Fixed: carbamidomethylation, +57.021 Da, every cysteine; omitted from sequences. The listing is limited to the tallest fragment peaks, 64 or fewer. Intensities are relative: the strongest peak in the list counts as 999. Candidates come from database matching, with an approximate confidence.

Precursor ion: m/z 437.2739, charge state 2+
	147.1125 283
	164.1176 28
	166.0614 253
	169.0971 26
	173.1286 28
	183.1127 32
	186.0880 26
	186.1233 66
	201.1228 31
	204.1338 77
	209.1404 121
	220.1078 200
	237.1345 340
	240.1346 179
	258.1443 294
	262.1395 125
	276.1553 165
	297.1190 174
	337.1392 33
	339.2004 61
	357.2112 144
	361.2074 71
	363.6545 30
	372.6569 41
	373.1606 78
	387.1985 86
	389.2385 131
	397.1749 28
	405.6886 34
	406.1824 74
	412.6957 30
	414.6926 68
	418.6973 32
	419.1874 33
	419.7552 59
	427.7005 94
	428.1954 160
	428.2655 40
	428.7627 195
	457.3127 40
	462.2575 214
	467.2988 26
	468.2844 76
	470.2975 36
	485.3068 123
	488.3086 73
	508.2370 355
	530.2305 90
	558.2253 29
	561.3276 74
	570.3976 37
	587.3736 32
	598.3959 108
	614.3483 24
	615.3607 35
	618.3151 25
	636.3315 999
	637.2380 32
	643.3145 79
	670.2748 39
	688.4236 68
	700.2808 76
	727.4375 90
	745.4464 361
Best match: KGTVVIEK - 99%
Calculated mass: 872.5331 Da
Bonds covered: 7 of 7
From protein: Beta-ketoadipyl CoA thiolase (B9G79_16285, A0A1Z3NC13)
Taxon: Bdellovibrio bacteriovorus
Measured neutral mass: 872.533 Da
Order not shown by the fragments: none
Interpreted peaks:
y7: 745.4464
y2-H2O: 258.1443
y1: 147.1125
prec-NH3(2+): 428.7627
y2: 276.1553
internal GTVV: 357.2112
y3: 389.2385
b5: 485.3068
b6: 598.3959
b7: 727.4375
b5-NH3: 468.2844
y4: 488.3086
y6: 688.4236
b2: 186.1233
prec-H2O(2+): 428.2655
a5: 457.3127
a6: 570.3976
y4-H2O: 470.2975
y5: 587.3736
b5-H2O: 467.2988
b2-NH3: 169.0971

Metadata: Proteins were cut into peptides with trypsin. Fragmentation by HCD.